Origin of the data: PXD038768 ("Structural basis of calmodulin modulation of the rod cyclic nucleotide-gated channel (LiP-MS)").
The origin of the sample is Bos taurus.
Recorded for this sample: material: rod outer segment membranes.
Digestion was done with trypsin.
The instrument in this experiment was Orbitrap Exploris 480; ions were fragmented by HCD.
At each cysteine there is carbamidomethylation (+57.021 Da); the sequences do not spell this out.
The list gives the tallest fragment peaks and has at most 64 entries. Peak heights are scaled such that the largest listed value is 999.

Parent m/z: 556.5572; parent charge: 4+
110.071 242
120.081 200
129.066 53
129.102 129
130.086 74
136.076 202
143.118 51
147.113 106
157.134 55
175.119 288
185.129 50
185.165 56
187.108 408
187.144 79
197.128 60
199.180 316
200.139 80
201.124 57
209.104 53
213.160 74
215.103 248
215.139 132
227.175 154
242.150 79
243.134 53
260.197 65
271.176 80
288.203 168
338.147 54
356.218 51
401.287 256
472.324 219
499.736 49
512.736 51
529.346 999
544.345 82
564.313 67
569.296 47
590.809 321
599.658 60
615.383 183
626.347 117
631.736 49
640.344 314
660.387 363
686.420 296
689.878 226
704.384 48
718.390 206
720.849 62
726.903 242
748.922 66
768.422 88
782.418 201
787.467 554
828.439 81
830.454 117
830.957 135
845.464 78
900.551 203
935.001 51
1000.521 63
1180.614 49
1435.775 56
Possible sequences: {"LLEAHYARPEVVGQMGALLR": "99%"}
Modifications: none; Formula: C99H163N29O27S; Theoretical neutral mass: 2222.1994 Da; Mass error: +0.1 ppm; Matched intensity: 61%; Bond coverage: 15 of 19; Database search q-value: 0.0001; Taxon: Bos taurus; Observed mass: 2222.200 Da; Stretches of unproven order: A7-E10
Peak identities:
110.071  Imm-H
129.066  int GA
136.076  Imm-Y
157.134  int AL-CO
175.119  y1
185.129  int AL
199.180  a2
209.104  int AH
215.139  int LE-CO
227.175  b2
242.150  int GAL
243.134  int LE
271.176  y2-NH3
288.203  y2
338.147  int EAH
356.218  b3
401.287  y3
472.324  y4
529.346  y5
564.313  b5
590.809  b10^2
599.658  y16^3
626.347  y12-H2O^2
640.344  b11^2
660.387  y6
689.878  b12^2
718.390  b13^2
748.922  y14^2
782.418  b14^2
828.439  y8-NH3
830.454  y15^2
830.957  y15^2 M+1
845.464  y8
1180.614  b10
1435.775  b13